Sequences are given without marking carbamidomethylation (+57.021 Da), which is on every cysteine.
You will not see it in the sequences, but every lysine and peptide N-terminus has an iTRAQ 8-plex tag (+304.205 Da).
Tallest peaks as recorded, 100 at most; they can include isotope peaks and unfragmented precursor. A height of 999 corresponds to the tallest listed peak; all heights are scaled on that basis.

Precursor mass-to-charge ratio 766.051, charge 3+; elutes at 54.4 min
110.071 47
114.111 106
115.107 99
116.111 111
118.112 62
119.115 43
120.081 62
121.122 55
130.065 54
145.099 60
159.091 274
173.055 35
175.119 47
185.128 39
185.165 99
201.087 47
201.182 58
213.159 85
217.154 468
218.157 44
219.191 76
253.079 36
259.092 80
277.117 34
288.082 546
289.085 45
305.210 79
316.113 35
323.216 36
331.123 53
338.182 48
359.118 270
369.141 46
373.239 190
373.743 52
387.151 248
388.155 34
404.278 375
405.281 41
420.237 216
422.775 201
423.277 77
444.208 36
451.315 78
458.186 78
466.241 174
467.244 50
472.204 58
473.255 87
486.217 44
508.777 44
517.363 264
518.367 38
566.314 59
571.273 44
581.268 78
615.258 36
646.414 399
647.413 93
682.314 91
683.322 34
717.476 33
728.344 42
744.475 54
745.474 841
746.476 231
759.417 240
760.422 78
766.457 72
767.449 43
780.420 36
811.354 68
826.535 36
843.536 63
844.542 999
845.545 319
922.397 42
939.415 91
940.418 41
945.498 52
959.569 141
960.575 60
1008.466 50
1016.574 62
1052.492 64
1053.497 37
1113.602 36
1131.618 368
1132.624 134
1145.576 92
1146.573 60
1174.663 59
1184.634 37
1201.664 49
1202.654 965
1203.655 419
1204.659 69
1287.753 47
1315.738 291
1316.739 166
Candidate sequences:
- DPELWAEVLQETN[Deamidated]QYR (high)
Formula: C95[13C]7H154N25[15N]O34; Monoisotopic mass: 2295.1326 Da; Matched intensity: 19%; Cleavages seen: 12 of 15; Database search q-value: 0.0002; Measured neutral mass: 2295.131 Da; Residues the ladder does not order: P2-L4, A6-E7
Labelled peaks:
ion	m/z
reporter	114.11
reporter	115.11
reporter	116.11
reporter	118.11
reporter	119.12
reporter	121.12
imm(W)	159.09
y1	175.12
tag ion	305.21
y2	338.18
b1	420.24
y3	466.24
y3 iso1	467.24
y4	581.27
y5	682.31
y5 iso1	683.32
b4	759.42
b4 iso1	760.42
y6	811.35
y7-NH3	922.40
y7	939.42
y7 iso1	940.42
b5	945.50
y8	1052.49
y8 iso1	1053.50
b7	1145.58
b7 iso1	1146.57

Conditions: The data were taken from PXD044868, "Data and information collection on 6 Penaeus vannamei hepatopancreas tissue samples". Sample origin: Penaeus vannamei. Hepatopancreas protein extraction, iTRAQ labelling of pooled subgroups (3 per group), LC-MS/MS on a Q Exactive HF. The digestion used trypsin. The mass spectrometer used for acquisition was Q Exactive HF.